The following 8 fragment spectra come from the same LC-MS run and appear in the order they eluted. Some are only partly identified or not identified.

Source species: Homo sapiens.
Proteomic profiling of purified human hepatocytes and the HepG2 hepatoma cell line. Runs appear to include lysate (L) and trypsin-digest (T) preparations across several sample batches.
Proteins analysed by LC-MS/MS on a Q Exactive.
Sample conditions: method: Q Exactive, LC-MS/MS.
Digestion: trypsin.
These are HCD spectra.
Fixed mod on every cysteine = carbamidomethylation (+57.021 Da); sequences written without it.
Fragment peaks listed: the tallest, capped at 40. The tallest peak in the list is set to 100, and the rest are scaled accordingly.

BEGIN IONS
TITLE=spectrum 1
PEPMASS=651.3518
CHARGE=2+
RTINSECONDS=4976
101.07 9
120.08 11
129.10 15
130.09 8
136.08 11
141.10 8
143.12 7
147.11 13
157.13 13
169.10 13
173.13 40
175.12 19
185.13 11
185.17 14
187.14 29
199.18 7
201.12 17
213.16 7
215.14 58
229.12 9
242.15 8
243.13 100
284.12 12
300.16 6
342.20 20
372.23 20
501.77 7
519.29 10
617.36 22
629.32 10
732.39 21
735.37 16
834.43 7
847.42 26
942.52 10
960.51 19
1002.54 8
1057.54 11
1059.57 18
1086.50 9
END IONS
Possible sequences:
* IEVLDN[+0.9840]TQQLK - highly likely, 95%
Modifications: deamidation on N6
Calculated mass: 1300.6874 Da
Source protein: Phenylalanine-4-hydroxylase (PAH, P00439)
Organism: Homo sapiens
Fragment annotation: [(243.13, "b2+"), (215.14, "a2+"), (847.42, "y7+"), (617.36, "y5+"), (732.39, "y6+"), (342.20, "b3+"), (960.51, "y8+"), (1059.57, "y9+"), (201.12, "internal EV-CO"), (129.10, "y1-H2O+"), (185.17, "internal VL-CO"), (147.11, "y1+"), (229.12, "internal EV"), (101.07, "immonium Q"), (130.09, "y1-NH3+"), (242.15, "internal QL"), (213.16, "internal VL")]

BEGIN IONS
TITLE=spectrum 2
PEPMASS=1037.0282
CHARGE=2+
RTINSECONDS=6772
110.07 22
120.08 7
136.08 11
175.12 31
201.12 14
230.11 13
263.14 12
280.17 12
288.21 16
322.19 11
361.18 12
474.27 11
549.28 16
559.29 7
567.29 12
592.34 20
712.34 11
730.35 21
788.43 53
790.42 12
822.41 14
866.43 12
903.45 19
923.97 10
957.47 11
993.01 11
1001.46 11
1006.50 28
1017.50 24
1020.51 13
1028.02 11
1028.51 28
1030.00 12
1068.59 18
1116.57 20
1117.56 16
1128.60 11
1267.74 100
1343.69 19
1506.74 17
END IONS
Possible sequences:
* GATLSHYNIVNN[+0.9840]SNILGER - almost certain, 98%
Modifications: deamidation on N12
Calculated mass: 2072.0287 Da
Source protein: Medium-chain acyl-CoA ligase ACSF2, mitochondrial (ACSF2, Q96CM8)
Organism: Homo sapiens
Fragment annotation: [(788.43, "y7+"), (175.12, "y1+"), (1028.51, "parent-NH3++"), (1017.50, "y9+"), (110.07, "immonium H"), (730.35, "b7+"), (1116.57, "y10+"), (1343.69, "y12+"), (903.45, "y8+"), (1506.74, "y13+"), (549.28, "b6-H2O+"), (822.41, "y14++"), (201.12, "internal LS"), (230.11, "b3+"), (361.18, "y3+"), (567.29, "b6+"), (712.34, "b7-H2O+"), (136.08, "immonium Y"), (474.27, "y4+"), (957.47, "b9+"), (1028.02, "parent-H2O++")]

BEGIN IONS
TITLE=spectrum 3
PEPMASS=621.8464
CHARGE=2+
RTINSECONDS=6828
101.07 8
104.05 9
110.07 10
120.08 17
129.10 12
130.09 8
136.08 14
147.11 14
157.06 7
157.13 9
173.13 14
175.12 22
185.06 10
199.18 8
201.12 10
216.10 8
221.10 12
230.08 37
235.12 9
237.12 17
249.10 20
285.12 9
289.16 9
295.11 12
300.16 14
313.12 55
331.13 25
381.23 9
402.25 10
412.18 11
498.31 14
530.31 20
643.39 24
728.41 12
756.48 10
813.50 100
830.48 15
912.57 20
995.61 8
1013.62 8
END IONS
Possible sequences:
* N[+0.9840]NTVGLIQLNR - more likely than not, 70%
* NN[+0.9840]TVGLIQLNR - less likely, 30%
Source protein: Enoyl-CoA hydratase, mitochondrial (ECHS1, P30084)
Organism: Homo sapiens
Fragment annotation for the first candidate: [(813.50, "y7+"), (313.12, "b3-H2O+"), (230.08, "b2+"), (331.13, "b3+"), (643.39, "y5+"), (175.12, "y1+"), (530.31, "y4+"), (912.57, "y8+"), (173.13, "internal TV-CO"), (412.18, "b4-H2O+"), (756.48, "y6+"), (201.12, "internal TV"), (402.25, "y3+"), (289.16, "y2+"), (1013.62, "y9+"), (101.07, "immonium Q"), (216.10, "internal NT")]

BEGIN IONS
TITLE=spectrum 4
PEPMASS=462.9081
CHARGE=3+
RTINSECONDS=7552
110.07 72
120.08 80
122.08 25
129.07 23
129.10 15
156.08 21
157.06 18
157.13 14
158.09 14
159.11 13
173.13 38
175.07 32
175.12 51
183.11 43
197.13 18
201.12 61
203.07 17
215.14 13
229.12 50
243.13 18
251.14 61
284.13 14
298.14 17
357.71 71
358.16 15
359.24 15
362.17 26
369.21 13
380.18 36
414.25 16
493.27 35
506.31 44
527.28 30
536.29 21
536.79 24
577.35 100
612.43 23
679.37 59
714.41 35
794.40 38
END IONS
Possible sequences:
* N[+0.9840]SIEDIHAFAIR - almost certain, 99%
Modifications: deamidation on N1
Calculated mass: 1385.6939 Da
Source protein: Protein FAM114A2 (FAM114A2, Q9NRY5)
Organism: Homo sapiens
Fragment annotation: [(577.35, "y5+"), (120.08, "immonium F"), (110.07, "immonium H"), (357.71, "y6++"), (201.12, "internal SI"), (175.12, "y1+"), (229.12, "internal DI"), (506.31, "y4+"), (183.11, "internal SI-H2O"), (173.13, "internal SI-CO"), (714.41, "y6+"), (175.07, "a2+"), (527.28, "y9-H2O++"), (536.79, "y9++ isotope"), (536.29, "y9++"), (243.13, "internal IE"), (203.07, "b2+"), (298.14, "b3-H2O+"), (414.25, "y7++"), (358.16, "internal IED"), (359.24, "y3+"), (158.09, "y1-NH3+"), (215.14, "internal IE-CO")]

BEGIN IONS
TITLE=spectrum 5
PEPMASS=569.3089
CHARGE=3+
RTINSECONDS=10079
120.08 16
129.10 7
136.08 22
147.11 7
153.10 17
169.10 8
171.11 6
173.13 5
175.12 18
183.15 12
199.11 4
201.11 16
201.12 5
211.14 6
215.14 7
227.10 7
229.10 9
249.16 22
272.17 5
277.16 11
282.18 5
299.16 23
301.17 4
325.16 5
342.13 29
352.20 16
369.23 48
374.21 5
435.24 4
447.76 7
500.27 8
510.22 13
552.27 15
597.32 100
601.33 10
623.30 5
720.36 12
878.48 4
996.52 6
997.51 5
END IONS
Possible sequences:
* IYPLPEDPAIPMPPR - almost certain, 99%
Modifications: none
Calculated mass: 1704.8909 Da
Source protein: Dysferlin (DYSF, O75923)
Organism: Homo sapiens
Fragment annotation: [(597.32, "y5+"), (369.23, "y3+"), (342.13, "internal PED"), (299.16, "y5++"), (136.08, "immonium Y"), (249.16, "a2+"), (175.12, "y1+"), (201.11, "internal PM-CO"), (352.20, "y3-NH3+"), (552.27, "internal PLPED"), (510.22, "internal PEDPA"), (183.15, "internal PL-CO"), (277.16, "b2+"), (229.10, "internal PM"), (169.10, "internal PA"), (500.27, "y4+"), (227.10, "internal PE"), (211.14, "internal PL"), (272.17, "y2+"), (374.21, "b3+"), (282.18, "internal PAI"), (199.11, "internal PE-CO")]

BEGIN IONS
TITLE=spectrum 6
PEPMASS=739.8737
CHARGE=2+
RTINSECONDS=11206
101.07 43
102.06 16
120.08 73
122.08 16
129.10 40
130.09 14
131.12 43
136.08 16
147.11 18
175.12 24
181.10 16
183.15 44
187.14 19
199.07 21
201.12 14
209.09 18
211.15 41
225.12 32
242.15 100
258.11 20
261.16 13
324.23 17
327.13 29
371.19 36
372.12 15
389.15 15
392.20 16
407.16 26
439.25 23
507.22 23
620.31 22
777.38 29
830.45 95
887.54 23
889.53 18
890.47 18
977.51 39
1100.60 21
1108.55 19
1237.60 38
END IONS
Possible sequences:
* IQEMFPLLN[+0.9840]MNK - almost certain, 99%
Modifications: deamidation on N9
Calculated mass: 1477.7309 Da
Source protein: Dimethylglycine dehydrogenase, mitochondrial (DMGDH, Q9UI17)
Organism: Homo sapiens
Fragment annotation: [(242.15, "b2+"), (830.45, "y7+"), (120.08, "immonium F"), (183.15, "internal PL-CO"), (101.07, "immonium Q"), (211.15, "internal PL"), (129.10, "y1-H2O+"), (977.51, "y8+"), (1237.60, "y10+"), (371.19, "b3+"), (225.12, "b2-NH3+"), (439.25, "internal PLLN[+0.9840]"), (507.22, "y4+"), (620.31, "y5+"), (258.11, "internal QE"), (147.11, "y1+"), (324.23, "internal PLL"), (392.20, "y3+"), (102.06, "immonium E"), (389.15, "internal QEM"), (130.09, "y1-NH3+"), (261.16, "y2+")]

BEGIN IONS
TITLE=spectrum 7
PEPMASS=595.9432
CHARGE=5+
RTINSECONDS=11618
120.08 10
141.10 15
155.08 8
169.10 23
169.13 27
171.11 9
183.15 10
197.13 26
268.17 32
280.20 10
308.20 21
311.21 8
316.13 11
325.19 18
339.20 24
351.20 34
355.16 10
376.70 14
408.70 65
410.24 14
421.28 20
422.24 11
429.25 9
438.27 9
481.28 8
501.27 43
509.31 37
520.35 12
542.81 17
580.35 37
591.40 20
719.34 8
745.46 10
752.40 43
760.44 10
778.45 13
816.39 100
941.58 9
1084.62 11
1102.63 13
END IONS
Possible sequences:
* APAVAVAPTPVQPPIIVAPVATVPAM[+15.9949]PQEK - highly likely, 90%
Modifications: oxidation on M26
Calculated mass: 2974.6566 Da
Source protein: Ribosome-binding protein 1 (RRBP1, Q9P2E9)
Organism: Homo sapiens
Fragment annotation: [(816.39, "y7+"), (408.70, "y7++"), (752.40, "y7-CH4SO+"), (501.27, "y4+"), (509.31, "b6+"), (580.35, "b7+"), (268.17, "internal PAV"), (169.13, "internal PV-CO"), (197.13, "internal PV"), (339.20, "b4+"), (169.10, "b2+"), (308.20, "internal PPI"), (421.28, "internal PPII"), (325.19, "internal PVQ"), (141.10, "a2+"), (410.24, "b5+"), (376.70, "y7-CH4SO++"), (1102.63, "b12+"), (778.45, "b9+"), (520.35, "internal PPIIV"), (316.13, "internal PAM[+15.9949]"), (422.24, "internal PVQP"), (1084.62, "b12-H2O+"), (760.44, "b9-H2O+"), (355.16, "internal PQE"), (438.27, "internal PAVAV"), (171.11, "internal AV"), (719.34, "y6+"), (311.21, "a4+")]

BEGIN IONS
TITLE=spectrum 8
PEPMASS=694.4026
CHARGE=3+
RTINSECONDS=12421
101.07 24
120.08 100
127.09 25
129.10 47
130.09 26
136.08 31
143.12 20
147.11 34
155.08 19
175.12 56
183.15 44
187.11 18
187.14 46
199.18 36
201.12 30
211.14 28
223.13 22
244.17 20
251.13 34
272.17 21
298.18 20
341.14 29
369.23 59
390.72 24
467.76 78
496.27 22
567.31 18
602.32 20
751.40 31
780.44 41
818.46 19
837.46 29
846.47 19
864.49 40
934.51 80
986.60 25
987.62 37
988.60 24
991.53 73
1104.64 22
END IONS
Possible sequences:
* PLSIPNQ[+0.9840]LLLGPGPSNLPPR - about even, 55%
* PLSIPN[+0.9840]QLLLGPGPSNLPPR - about even, 45%
Source protein: Alanine--glyoxylate aminotransferase (AGXT, P21549)
Organism: Homo sapiens
Fragment annotation for the first candidate: [(934.51, "y9+"), (467.76, "y9++"), (991.53, "y10+"), (369.23, "y3+"), (175.12, "y1+"), (183.15, "a2+"), (780.44, "y7+"), (864.49, "b8+"), (751.40, "b7+"), (201.12, "internal LS"), (341.14, "internal PNQ[+0.9840]"), (837.46, "y8+"), (211.14, "b2+"), (127.09, "internal GP-CO"), (390.72, "y7++"), (496.27, "y10++"), (272.17, "y2+"), (298.18, "b3+"), (155.08, "internal GP"), (567.31, "internal PNQ[+0.9840]LL")]